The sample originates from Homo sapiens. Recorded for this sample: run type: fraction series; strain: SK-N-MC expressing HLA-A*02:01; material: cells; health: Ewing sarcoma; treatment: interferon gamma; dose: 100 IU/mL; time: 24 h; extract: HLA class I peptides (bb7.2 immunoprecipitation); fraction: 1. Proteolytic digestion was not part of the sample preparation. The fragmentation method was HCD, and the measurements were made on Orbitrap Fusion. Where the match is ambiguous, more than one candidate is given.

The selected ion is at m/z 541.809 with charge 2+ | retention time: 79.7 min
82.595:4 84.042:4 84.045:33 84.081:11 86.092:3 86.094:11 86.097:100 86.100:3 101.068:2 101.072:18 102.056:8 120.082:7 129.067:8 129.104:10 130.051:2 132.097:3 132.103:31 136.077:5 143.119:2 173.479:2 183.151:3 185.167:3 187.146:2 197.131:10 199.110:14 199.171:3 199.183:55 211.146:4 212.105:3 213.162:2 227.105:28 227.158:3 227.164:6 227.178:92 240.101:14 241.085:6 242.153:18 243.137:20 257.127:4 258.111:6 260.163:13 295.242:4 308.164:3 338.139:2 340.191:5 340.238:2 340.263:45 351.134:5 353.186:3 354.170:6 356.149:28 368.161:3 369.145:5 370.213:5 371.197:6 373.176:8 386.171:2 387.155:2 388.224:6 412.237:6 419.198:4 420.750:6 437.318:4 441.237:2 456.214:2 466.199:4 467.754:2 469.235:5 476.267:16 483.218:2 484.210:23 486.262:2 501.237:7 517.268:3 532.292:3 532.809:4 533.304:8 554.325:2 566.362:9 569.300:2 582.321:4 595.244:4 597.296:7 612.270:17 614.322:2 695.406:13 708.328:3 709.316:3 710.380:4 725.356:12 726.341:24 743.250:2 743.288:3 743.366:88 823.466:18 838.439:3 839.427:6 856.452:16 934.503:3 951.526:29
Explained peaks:
  84.045 immonium E-H2O
  86.097 immonium L/I
  101.072 immonium Q
  102.056 immonium E
  132.103 y1
  183.151 int. LP-CO
  199.110 int. PE-CO
  199.183 a2
  211.146 int. LP
  227.105 int. PE
  227.178 b2
  240.101 int. EQ-H2O
  242.153 y2-H2O
  243.137 y2-NH3
  257.127 int. QQ
  258.111 int. EQ
  260.163 y2
  338.139 int. PEE-H2O
  340.191 int. LPE
  340.263 b3
  356.149 int. PEE
  368.161 int. EQQ-H2O
  369.145 int. EEQ-H2O
  370.213 y3-H2O
  371.197 y3-NH3
  386.171 int. EQQ
  387.155 int. EEQ
  388.224 y3
  437.318 b4
  469.235 int. LPEE
  484.210 int. PEEQ
  517.268 y4
  532.809 prec-H2O++
  533.304 prec-NH3++
  566.362 b5
  612.270 int. PEEQQ
  695.406 b6
  725.356 y6-H2O
  726.341 y6-NH3
  743.366 y6
  823.466 b7
  838.439 y7-H2O
  839.427 y7-NH3
  856.452 y7
  934.503 b8-NH3
  951.526 b8
Putative IDs:
  ILLPEEQQL - 99%
Mods: none; Formula: C49H83N11O16; Matched intensity: 78%; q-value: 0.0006